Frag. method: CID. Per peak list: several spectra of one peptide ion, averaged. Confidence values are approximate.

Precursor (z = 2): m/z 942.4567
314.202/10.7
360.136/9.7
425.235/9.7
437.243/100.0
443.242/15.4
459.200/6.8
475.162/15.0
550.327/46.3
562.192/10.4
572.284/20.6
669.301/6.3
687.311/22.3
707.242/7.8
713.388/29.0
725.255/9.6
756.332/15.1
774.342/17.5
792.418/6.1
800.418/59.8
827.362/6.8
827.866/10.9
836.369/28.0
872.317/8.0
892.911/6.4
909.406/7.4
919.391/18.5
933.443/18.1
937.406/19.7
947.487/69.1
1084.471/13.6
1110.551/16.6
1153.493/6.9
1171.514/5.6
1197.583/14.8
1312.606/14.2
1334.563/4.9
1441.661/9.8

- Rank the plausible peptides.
  VITEEDSYFSYLPLAH (near certain)

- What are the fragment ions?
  [(437.243, "y(4)"), (947.487, "y(8)"), (800.418, "y(7)"), (550.327, "y(5)"), (713.388, "y(6)"), (836.369, "y(14) 2+"), (687.311, "b(6)"), (572.284, "b(5)"), (937.406, "b(8)"), (919.391, "b(8)-H2O"), (933.443, "prec-H2O 2+"), (774.342, "b(7)"), (1110.551, "y(9)"), (443.242, "b(4)"), (756.332, "b(7)-H2O"), (475.162, "internal TEED"), (1197.583, "y(10)"), (1312.606, "y(11)"), (1084.471, "b(9)"), (827.866, "y(14)-H2O 2+ M+1"), (314.202, "b(3)"), (1441.661, "y(12)"), (360.136, "internal TEE"), (425.235, "b(4)-H2O"), (909.406, "a(8)"), (1153.493, "b(10)-H2O"), (827.362, "y(14)-H2O 2+"), (892.911, "y(15) 2+"), (669.301, "b(6)-H2O"), (1171.514, "b(10)"), (1334.563, "b(11)")]

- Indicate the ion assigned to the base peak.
  The peak at m/z 437.243 belongs to y(4), i.e. the last 4 residues (PLAH), charge 1+.

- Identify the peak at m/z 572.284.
  At m/z 572.284: b(5), corresponding to the first 5 residues (VITEE), charge 1+.

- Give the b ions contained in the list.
  b3, b4, b5, b6, b7, b8, b9, b10 and b11.

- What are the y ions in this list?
  y4, y5, y6, y7, y8, y9, y10, y11, y12, y14 and y15.